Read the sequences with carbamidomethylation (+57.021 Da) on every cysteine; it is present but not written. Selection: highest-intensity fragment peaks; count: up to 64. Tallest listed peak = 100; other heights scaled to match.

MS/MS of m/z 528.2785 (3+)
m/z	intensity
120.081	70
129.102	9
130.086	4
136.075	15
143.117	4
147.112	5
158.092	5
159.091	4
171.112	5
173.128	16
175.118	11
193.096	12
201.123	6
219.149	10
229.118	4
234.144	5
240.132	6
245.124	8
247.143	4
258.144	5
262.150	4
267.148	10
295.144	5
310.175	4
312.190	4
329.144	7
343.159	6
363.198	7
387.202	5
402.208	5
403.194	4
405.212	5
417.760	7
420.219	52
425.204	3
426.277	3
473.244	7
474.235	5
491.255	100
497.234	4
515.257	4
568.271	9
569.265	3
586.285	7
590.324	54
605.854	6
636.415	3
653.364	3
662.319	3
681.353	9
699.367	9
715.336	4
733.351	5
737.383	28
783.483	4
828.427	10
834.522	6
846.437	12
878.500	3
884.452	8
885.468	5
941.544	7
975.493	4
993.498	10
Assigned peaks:
y1 +R: 175.12
y2 +S: 262.15
y3 +T: 363.20
y4 +G: 420.22
y5 +A: 491.26
y6 +V: 590.32
y7 +F: 737.38
y8 +F: 884.45
b2 +EK: 258.14
b5 +QEA: 586.29
b6 +I: 699.37
b7 +F: 846.44
b8 +F: 993.50
y1-NH3: 158.09
y2-NH3: 245.12
y4-H2O: 402.21
y4-NH3: 403.19
y5-H2O: 473.24
y5-NH3: 474.24
b2-H2O: 240.13
b4-H2O: 497.23
b5-H2O: 568.27
b6-H2O: 681.35
b7-H2O: 828.43
b8-H2O: 975.49
int. VA-CO: 143.12
int. VA: 171.11
int. FV-CO: 219.15
int. FV: 247.14
int. FF-CO: 267.15
int. FF: 295.14
int. QEA: 329.14
immonium F: 120.08
Call: EKQEAIFFVAGTSR, high, 99%
Molecular formula: C71H111N19O22; Error: -0.9 ppm; Matched intensity: 74%; Cleavages seen: 10 of 13; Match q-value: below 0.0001; Organism: Mytilus edulis; Neutral mass: 1581.814 Da; Order not shown by the fragments: E1-K2, Q3-A5

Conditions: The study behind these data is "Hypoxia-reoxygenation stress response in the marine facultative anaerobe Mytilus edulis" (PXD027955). The sample analysed here came from Mytilus edulis. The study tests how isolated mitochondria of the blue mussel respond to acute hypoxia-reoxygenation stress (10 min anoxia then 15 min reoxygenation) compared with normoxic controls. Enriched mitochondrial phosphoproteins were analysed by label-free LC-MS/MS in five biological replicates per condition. Sample conditions: material: digestive gland mitochondria; extract: phosphoprotein enrichment; treatment: hypoxia-reoxygenation (10 min anoxia, 15 min reoxygenation). Protease used: trypsin. Instrument for these spectra: Q Exactive.